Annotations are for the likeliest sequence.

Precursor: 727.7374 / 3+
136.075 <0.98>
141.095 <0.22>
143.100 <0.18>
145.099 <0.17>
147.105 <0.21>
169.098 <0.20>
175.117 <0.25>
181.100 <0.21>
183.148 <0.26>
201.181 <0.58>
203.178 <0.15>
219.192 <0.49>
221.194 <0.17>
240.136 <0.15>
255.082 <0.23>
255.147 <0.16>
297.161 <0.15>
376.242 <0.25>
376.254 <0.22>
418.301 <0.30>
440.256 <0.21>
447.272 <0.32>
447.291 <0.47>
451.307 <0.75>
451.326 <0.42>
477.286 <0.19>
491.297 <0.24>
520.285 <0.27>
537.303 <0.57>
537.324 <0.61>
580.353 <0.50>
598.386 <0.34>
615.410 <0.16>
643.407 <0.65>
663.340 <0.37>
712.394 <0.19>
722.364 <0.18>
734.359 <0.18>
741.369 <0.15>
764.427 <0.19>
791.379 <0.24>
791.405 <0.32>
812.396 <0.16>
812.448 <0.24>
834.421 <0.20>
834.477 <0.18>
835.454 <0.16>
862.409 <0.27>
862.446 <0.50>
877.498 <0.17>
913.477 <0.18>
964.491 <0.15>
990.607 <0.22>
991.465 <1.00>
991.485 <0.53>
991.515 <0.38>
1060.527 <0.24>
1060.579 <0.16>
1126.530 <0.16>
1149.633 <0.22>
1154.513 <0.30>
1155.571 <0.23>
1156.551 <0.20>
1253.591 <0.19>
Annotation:
m/z 136.08: immonium Y
m/z 175.12: y1
m/z 418.30: b1
m/z 722.36: y5
m/z 764.43: b4
m/z 835.45: y6
m/z 877.50: b5
m/z 990.61: b6
m/z 1060.53: y8-H2O
Plausible peptides:
1. [iTRAQ8plex]-LMNTLLIQDIYQQQR (prob. 90%)
Monoisotopic mass: 2180.1930 Da | Error: -1.2 ppm | Source protein: PH domain-containing protein (IPCEF1, A0ABI7XFH3) | Residues: 397-411 | Measured neutral mass: 2180.190 Da | Residues whose order the peaks leave open: M2-T4, I7-D9, Y11-Q14

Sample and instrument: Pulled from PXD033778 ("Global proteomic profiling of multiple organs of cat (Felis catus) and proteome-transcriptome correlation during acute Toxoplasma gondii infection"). Species: Felis catus. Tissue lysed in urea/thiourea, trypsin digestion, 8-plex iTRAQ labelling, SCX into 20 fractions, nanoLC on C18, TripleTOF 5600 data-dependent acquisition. Conditions of this sample: time: 7 days post-infection. The proteins were cleaved with trypsin. The instrument used was TripleTOF 5600.